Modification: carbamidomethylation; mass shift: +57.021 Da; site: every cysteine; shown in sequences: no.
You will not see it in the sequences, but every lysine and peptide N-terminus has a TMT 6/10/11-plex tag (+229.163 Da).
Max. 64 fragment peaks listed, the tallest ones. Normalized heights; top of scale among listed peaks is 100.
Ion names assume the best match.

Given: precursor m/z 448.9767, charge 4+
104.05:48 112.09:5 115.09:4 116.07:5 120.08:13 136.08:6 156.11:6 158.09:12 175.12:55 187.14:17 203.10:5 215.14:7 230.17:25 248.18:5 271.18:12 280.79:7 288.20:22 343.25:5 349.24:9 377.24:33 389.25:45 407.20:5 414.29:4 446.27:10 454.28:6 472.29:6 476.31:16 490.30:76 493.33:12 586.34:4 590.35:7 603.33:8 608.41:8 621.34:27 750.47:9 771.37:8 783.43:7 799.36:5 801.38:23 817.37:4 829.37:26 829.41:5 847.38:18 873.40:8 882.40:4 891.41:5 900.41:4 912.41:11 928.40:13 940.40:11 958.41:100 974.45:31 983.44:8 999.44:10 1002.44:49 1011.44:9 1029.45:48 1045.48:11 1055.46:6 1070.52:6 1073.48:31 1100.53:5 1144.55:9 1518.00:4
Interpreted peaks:
m/z 175.12: y1 +R
m/z 288.20: y2 +I
m/z 389.25: y3 +T
m/z 490.30: y4 +T
m/z 621.34: y5 +M
m/z 377.24: b1 +F
m/z 476.31: b2 +V
m/z 590.35: b3 +N
m/z 1002.44: b7
m/z 1073.48: b8 +A
m/z 158.09: y1-NH3
m/z 271.18: y2-NH3
m/z 472.29: y4-H2O
m/z 603.33: y5-H2O
m/z 349.24: a1
m/z 187.14: internal TI-CO
m/z 203.10: internal TT
m/z 215.14: internal TI
m/z 104.05: immonium M
m/z 112.09: immonium R-NH3
m/z 120.08: immonium F
m/z 230.17: whole tag
Best candidate: FVNSGTEAVMTTIR and a potassium ion in place of a proton (+37.956 Da), position not fixed by the fragments
ID confidence: very likely
Competing matches: none in contention
From protein: Glutamate-1-semialdehyde 2,1-aminomutase 2 (hemL2, Q99T15) | Species: Staphylococcus aureus

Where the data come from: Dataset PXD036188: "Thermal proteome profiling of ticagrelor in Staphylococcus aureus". This one is from Staphylococcus aureus. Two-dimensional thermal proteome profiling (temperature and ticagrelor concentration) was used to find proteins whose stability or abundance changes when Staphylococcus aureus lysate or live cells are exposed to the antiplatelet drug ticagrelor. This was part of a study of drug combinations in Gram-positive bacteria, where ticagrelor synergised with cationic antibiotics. The digest was prepared with trypsin. Spectra were acquired on Q Exactive.